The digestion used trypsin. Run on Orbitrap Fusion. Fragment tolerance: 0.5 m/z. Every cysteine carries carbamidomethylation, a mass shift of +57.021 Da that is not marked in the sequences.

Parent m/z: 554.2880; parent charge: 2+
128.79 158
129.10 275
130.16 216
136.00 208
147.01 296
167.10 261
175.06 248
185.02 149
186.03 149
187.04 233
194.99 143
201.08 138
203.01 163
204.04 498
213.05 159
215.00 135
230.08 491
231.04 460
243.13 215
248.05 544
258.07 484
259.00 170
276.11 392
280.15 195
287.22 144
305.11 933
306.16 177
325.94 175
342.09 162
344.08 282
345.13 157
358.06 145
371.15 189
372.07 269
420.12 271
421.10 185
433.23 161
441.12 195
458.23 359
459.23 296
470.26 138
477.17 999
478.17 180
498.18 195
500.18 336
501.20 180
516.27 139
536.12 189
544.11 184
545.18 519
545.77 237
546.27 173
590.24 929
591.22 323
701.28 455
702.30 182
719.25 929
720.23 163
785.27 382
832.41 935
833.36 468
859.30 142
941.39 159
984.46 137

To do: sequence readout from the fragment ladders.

The precursor appears at m/z 554.2880 with charge 2+; its neutral mass is 1106.561 Da.

For the y series, read from the C-terminus and start from water plus a proton (19.018):
y1 147.01: +127.99 = K/Q
y2 204.04: +57.03 = G
y3 305.11: +101.07 = T
y4 420.12: +115.01 = D
y5 477.17: +57.05 = G
y6 590.24: +113.07 = L/I
y7 719.25: +129.01 = E
y8 832.41: +113.16 = L/I
Gap from the last y ion to MH+: 275.16 = maybe C(+57.02) + D, or F + K/Q, or K/Q + M(+15.99); order not shown

From these steps alone: [gap 275.16]LELGDTG(K/Q). Leu and Ile weigh the same, so both are written L.

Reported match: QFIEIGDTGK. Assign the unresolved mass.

QF accounts for the 275.16 gap (calc. 275.127).
The whole peptide comes to 1106.561 Da, against 1106.561 measured.

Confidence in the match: very strong
Labelled peaks: 129.10 (y1-H2O) | 147.01 (y1) | 187.04 (y2-NH3) | 204.04 (y2) | 248.05 (a2) | 258.07 (b2-H2O) | 276.11 (b2) | 305.11 (y3) | 371.15 (b3-H2O) | 372.07 (b3-NH3) | 420.12 (y4) | 477.17 (y5) | 478.17 (y5+i) | 500.18 (b4-H2O) | 545.18 (parent-H2O²⁺) | 590.24 (y6) | 591.22 (y6+i) | 719.25 (y7) | 720.23 (y7+i) | 785.27 (b7-H2O) | 832.41 (y8) | 833.36 (y8+i)